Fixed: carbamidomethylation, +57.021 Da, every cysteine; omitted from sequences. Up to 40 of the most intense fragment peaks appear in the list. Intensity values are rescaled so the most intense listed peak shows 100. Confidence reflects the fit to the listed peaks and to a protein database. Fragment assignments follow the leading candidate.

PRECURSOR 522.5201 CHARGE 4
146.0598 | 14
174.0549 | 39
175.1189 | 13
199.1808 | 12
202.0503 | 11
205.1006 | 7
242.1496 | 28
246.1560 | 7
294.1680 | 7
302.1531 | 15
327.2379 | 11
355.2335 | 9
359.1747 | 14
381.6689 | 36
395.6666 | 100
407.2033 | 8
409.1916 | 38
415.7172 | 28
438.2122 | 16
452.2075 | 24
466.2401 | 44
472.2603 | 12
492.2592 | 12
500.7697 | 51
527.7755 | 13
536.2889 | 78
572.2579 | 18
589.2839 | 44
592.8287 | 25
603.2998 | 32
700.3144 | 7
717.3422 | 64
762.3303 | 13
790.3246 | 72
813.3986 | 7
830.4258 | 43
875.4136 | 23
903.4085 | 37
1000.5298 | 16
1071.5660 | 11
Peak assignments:
y1+ +R: 175.1189
y2+ +A: 246.1560
y4+ +GY: 466.2401
y5+ +H: 603.2998
y5++: 302.1531
y6+ +N: 717.3422
y6++: 359.1747
y7+ +I: 830.4258
y7++: 415.7172
y8++ +I: 472.2603
y9+ +G: 1000.5298
y9++: 500.7697
y10+ +A: 1071.5660
y10++: 536.2889
y11++ +L: 592.8287
b2+ +RH: 294.1680
b3+ +D: 409.1916
b3++: 205.1006
b4+ +Y: 572.2579
b5+ +W(diox): 790.3246
b5++: 395.6666
b6+ +L: 903.4085
b6++: 452.2075
y6-NH3+: 700.3144
y7-NH3+: 813.3986
y7-NH3++: 407.2033
y9-NH3++: 492.2592
y10-NH3++: 527.7755
a5+: 762.3303
a6+: 875.4136
LAG internal: 242.1496
LLAG internal: 355.2335
Candidate peptides:
- RHDYW(diox)LLAGIINHGYAR - 0.90
Modified residues: dioxidation on W5
Intensity explained: 83%
Bonds covered: 14 of 16
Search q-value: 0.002
Taxon: Mus musculus
Neutral mass: 2086.051 Da

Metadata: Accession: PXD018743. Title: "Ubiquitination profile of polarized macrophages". This one is from Mus musculus. The protease here was trypsin. Spectra were recorded on Q Exactive using HCD fragmentation.